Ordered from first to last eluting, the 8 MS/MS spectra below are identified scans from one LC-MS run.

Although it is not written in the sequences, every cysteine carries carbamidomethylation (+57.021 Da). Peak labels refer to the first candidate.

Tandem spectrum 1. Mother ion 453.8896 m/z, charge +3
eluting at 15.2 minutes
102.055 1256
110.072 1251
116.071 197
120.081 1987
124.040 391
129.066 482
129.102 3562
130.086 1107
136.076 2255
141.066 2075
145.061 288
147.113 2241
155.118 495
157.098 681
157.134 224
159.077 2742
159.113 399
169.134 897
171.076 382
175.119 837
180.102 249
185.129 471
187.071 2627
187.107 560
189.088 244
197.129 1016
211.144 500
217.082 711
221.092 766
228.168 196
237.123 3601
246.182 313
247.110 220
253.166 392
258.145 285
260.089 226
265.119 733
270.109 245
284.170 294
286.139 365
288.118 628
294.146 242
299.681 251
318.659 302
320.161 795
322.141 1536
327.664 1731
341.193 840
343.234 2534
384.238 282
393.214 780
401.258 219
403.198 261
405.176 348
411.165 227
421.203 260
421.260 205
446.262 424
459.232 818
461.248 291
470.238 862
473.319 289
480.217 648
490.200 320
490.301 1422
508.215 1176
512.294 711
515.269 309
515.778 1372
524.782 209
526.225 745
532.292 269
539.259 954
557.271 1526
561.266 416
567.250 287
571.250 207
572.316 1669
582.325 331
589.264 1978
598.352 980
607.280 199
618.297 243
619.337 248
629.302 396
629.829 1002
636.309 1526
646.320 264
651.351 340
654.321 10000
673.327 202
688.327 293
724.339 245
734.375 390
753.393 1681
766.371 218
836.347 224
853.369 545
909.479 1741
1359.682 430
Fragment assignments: 147.113 = y1, 284.170 = y2, 341.193 = y3, 470.238 = y4, 557.271 = y5, 654.321 = y6, 327.664 = y6^2, 753.393 = y7, 909.479 = y9, 187.071 = b2, 288.118 = b3, 129.102 = y1-H2O, 130.086 = y1-NH3, 539.259 = y5-H2O, 636.309 = y6-H2O, 318.659 = y6-H2O^2, 270.109 = b3-H2O, 589.264 = b6-H2O, 688.327 = b7-H2O, 159.077 = a2, 157.098 = GV internal, 169.134 = VP-CO internal, 189.088 = SE-CO internal, 197.129 = VP internal, 217.082 = SE internal, 221.092 = YG internal, 237.123 = TY-CO internal, 265.119 = TY internal, 320.161 = YGV internal, 322.141 = TYG internal, 411.165 = SEGH internal, 508.215 = PSEGH internal, 102.055 = E immonium, 110.072 = H immonium, 136.076 = Y immonium
Putative peptide: GETYGVVPSEGHK
Match probability: 99%

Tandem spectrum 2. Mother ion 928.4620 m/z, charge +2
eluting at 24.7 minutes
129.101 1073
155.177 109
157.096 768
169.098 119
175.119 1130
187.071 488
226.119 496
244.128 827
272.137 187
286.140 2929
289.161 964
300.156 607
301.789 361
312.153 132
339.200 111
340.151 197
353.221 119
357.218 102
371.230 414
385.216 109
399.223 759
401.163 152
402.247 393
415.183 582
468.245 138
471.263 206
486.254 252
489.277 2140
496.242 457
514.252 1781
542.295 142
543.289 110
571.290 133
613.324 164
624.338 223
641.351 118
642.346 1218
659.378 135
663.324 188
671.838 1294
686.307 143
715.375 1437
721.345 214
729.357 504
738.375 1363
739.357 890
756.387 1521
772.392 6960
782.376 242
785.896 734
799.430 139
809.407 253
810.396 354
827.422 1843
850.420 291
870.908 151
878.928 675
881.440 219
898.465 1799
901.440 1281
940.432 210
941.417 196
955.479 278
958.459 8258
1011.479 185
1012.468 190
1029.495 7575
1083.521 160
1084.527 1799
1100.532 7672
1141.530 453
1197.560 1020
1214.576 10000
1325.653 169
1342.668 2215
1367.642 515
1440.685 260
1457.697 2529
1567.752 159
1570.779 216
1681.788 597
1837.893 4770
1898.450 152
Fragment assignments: 175.119 = y1, 289.161 = y2, 402.247 = y3, 489.277 = y4, 715.375 = y6, 772.392 = y7, 901.440 = y8, 958.459 = y9, 1029.495 = y10, 1100.532 = y11, 1214.576 = y12, 1342.668 = y13, 671.838 = y13^2, 1457.697 = y14, 729.357 = y14^2, 1570.779 = y15, 785.896 = y15^2, 850.420 = y16^2, 878.928 = y17^2, 157.096 = b2, 286.140 = b3, 399.223 = b4, 514.252 = b5, 642.346 = b6, 756.387 = b7, 827.422 = b8, 898.465 = b9, 955.479 = b10, 1084.527 = b11, 1367.642 = b14, 1567.752 = b16, 1681.788 = b17, 272.137 = y2-NH3, 385.216 = y3-NH3, 471.263 = y4-H2O, 1011.479 = y10-H2O, 1012.468 = y10-NH3, 1197.560 = y12-NH3, 1325.653 = y13-NH3, 663.324 = y13-NH3^2, 1440.685 = y14-NH3, 496.242 = b5-H2O, 624.338 = b6-H2O, 738.375 = b7-H2O, 739.357 = b7-NH3, 809.407 = b8-H2O, 810.396 = b8-NH3, 881.440 = b9-NH3, 129.101 = a2, 371.230 = a4, 486.254 = a5, 799.430 = a8, 187.071 = GE internal, 244.128 = DK internal, 300.156 = GEL internal, 415.183 = GELD internal
Putative peptide: VGELDKNAAGEGPESINR
Match probability: 99%

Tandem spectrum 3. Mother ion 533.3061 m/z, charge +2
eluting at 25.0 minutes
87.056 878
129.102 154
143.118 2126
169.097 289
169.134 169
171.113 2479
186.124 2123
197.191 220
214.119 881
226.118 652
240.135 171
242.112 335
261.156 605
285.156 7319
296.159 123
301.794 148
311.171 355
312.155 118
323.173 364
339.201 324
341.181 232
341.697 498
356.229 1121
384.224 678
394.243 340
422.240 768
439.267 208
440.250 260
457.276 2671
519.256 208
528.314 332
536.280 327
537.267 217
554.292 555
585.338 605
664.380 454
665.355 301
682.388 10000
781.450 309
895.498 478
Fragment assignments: 261.156 = y2, 457.276 = y4, 528.314 = y5, 585.338 = y6, 682.388 = y7, 341.697 = y7^2, 781.450 = y8, 895.498 = y9, 171.113 = b2, 285.156 = b3, 384.224 = b4, 129.102 = y1-H2O, 439.267 = y4-H2O, 440.250 = y4-NH3, 665.355 = y7-NH3, 143.118 = a2, 356.229 = a4, 169.097 = AP internal, 186.124 = VN-CO internal, 214.119 = VN internal, 226.118 = PGA internal, 311.171 = NVP internal, 323.173 = PGAP internal, 422.240 = PGAPV internal, 536.280 = PGAPVN internal, 87.056 = N immonium
Putative peptide: AVNVPGAPVNK
Match probability: 99%

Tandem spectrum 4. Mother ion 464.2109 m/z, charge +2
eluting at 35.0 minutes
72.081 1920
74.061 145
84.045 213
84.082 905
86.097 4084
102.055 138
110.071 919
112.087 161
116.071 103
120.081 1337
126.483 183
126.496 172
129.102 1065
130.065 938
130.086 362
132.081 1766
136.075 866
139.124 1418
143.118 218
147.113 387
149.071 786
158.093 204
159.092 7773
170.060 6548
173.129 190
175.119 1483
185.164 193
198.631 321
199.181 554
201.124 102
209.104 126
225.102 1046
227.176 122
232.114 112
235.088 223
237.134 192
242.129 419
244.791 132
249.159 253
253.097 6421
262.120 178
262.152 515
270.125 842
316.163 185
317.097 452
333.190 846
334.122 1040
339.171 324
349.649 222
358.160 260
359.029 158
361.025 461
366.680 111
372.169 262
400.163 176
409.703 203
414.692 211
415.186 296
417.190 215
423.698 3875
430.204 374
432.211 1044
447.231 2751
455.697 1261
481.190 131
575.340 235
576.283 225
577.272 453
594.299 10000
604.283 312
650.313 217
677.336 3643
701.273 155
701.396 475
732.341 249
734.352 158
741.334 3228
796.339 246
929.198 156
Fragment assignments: 175.119 = y1, 262.152 = y2, 333.190 = y3, 447.231 = y4, 594.299 = y5, 741.334 = y6, 334.122 = b2, 481.190 = b3, 158.093 = y1-NH3, 316.163 = y3-NH3, 430.204 = y4-NH3, 576.283 = y5-H2O, 577.272 = y5-NH3, 677.336 = y6-CH4SO, 270.125 = b2-CH4SO, 417.190 = b3-CH4SO, 432.211 = prec-CH4SO^2, 455.697 = prec-NH3^2, 112.087 = R-NH3 immonium, 120.081 = F immonium, 159.092 = W immonium
Putative peptide: WM[Oxidation]FNASR
Match probability: 99%

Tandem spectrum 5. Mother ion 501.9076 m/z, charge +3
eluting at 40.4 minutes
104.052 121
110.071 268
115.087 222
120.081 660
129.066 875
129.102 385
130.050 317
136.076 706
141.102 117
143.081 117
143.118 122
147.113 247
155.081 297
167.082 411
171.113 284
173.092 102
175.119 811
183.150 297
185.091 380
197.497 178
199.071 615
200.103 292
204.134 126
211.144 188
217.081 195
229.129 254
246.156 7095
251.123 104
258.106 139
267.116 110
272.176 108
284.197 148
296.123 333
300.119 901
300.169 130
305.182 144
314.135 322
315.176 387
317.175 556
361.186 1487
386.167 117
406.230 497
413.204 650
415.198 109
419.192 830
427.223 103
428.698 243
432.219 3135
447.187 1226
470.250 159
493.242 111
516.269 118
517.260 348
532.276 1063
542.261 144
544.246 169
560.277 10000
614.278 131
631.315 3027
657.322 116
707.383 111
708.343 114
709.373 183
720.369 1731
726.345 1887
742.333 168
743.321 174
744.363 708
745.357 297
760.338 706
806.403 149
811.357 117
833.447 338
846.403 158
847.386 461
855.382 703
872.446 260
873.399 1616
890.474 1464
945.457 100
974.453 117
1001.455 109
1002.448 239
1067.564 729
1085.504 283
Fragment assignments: 175.119 = y1, 246.156 = y2, 361.186 = y3, 432.219 = y4, 631.315 = y7, 847.386 = y9, 211.144 = b2, 413.204 = b4, 560.277 = b5, 657.322 = b6, 744.363 = b7, 873.399 = b8, 1001.455 = b10, 229.129 = y2-NH3, 415.198 = y4-NH3, 542.261 = b5-H2O, 726.345 = b7-H2O, 855.382 = b8-H2O, 183.150 = a2, 532.276 = a5, 115.087 = AA-CO internal, 129.066 = AG internal, 143.081 = AA internal, 167.082 = PS-H2O internal, 185.091 = PS internal, 199.071 = SE-H2O internal, 200.103 = AGA internal, 217.081 = SE internal, 258.106 = EAG internal, 296.123 = PSE-H2O internal, 300.119 = PSD internal, 314.135 = PSE internal, 447.187 = PSDF internal, 120.081 = F immonium
Putative peptide: LPSDFPSEAGAADAR
Match probability: 99%
Likely also present: LGLWQTTGK [z=2] - 147.113 = y1, 171.113 = b2, 204.134 = y2, 284.197 = b3, 305.182 = y3, 406.230 = y4, 720.369 = y6, 833.447 = y7, 890.474 = y8

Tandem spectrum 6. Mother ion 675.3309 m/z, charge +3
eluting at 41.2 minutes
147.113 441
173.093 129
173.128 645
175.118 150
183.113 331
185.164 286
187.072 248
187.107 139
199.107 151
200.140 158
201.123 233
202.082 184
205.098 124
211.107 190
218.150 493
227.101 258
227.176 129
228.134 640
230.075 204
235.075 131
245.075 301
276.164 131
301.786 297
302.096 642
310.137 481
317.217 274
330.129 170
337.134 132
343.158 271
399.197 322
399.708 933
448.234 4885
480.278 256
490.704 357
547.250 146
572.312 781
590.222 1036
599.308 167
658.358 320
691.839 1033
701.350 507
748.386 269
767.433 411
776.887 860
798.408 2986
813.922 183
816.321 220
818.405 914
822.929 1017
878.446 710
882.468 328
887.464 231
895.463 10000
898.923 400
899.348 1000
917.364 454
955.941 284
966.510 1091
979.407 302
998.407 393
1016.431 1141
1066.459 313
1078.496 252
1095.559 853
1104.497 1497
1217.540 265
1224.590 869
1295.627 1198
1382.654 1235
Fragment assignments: 175.118 = y1, 572.312 = y5, 701.350 = y6, 798.408 = y7, 399.708 = y7^2, 895.463 = y8, 448.234 = y8^2, 590.222 = b5, 816.321 = b7, 917.364 = b8, 1016.431 = b9, 899.348 = b8-H2O, 173.093 = TA internal, 173.128 = TV-CO internal, 183.113 = TV-H2O internal, 199.107 = PE-CO internal, 201.123 = TV internal, 227.101 = PE internal
Putative peptide: AQQDM[Oxidation]PETVIPPETAQPR
Match probability: 99%

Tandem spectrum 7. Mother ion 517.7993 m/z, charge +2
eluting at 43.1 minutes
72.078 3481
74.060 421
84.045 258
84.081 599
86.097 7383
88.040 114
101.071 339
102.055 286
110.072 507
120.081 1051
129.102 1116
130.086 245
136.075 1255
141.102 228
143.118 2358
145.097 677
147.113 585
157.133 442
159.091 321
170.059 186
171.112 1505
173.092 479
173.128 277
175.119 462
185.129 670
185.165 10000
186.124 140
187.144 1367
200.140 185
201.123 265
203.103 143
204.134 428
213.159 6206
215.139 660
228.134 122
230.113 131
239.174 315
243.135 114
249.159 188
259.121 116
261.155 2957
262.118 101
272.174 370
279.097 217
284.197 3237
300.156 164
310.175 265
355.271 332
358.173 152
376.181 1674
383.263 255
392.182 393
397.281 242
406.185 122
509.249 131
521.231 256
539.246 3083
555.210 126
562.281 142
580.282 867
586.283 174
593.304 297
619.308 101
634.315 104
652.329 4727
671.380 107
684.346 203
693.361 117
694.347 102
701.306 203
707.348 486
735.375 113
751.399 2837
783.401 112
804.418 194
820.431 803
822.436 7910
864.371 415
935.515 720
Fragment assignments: 147.113 = y1, 204.134 = y2, 261.155 = y3, 376.181 = y4, 539.246 = y5, 652.329 = y6, 751.399 = y7, 822.436 = y8, 935.515 = y9, 213.159 = b2, 284.197 = b3, 383.263 = b4, 129.102 = y1-H2O, 130.086 = y1-NH3, 186.124 = y2-H2O, 358.173 = y4-H2O, 521.231 = y5-H2O, 634.315 = y6-H2O, 804.418 = y8-H2O, 185.165 = a2, 355.271 = a4, 143.118 = AV-CO internal, 157.133 = LA-CO internal, 171.112 = AV internal, 185.129 = LA internal, 279.097 = YD internal, 392.182 = LYD internal, 397.281 = LAVL internal, 84.081 = K-NH3 immonium, 86.097 = L/I immonium, 88.040 = D immonium, 136.075 = Y immonium
Putative peptide: VLAVLYDGGK
Match probability: 99%

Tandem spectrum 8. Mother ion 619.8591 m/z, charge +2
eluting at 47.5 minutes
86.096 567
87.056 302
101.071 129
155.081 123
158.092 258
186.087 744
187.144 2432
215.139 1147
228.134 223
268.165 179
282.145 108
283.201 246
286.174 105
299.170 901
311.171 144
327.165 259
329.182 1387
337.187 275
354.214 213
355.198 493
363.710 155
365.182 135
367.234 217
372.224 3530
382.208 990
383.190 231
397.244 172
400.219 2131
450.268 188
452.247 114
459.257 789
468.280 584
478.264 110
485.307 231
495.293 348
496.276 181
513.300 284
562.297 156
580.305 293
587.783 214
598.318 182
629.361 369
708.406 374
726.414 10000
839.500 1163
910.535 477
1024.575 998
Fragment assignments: 372.224 = y4, 459.257 = y5, 629.361 = y7, 726.414 = y8, 363.710 = y8^2, 839.500 = y9, 910.535 = y10, 1024.575 = y11, 215.139 = b2, 329.182 = b3, 400.219 = b4, 513.300 = b5, 354.214 = y4-H2O, 355.198 = y4-NH3, 708.406 = y8-H2O, 311.171 = b3-H2O, 382.208 = b4-H2O, 383.190 = b4-NH3, 495.293 = b5-H2O, 496.276 = b5-NH3, 187.144 = a2, 485.307 = a5, 155.081 = PG internal, 158.092 = NA-CO internal, 186.087 = NA internal, 228.134 = LN internal, 268.165 = LPG internal, 299.170 = LNA internal, 452.247 = PGLSP internal, 86.096 = L/I immonium, 87.056 = N immonium
Putative peptide: TLNALPGLSPGAK
Match probability: 99%

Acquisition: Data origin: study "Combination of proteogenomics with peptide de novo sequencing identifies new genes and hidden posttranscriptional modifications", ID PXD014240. Biological source: Sordaria macrospora. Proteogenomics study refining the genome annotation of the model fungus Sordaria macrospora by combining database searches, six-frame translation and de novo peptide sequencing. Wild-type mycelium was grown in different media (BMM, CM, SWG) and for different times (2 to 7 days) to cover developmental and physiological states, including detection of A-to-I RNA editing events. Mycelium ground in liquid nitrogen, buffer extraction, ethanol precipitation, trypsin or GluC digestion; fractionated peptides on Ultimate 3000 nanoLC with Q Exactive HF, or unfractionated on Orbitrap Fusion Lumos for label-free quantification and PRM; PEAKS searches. Experimental condition: strain: R19027 (wild type); genotype: wild type; genome: PRJNA391581; material: mycelium; time: 7 days; medium: BMM liquid medium; method: trypsin digestion, pH 8. Proteins were cut into peptides with trypsin.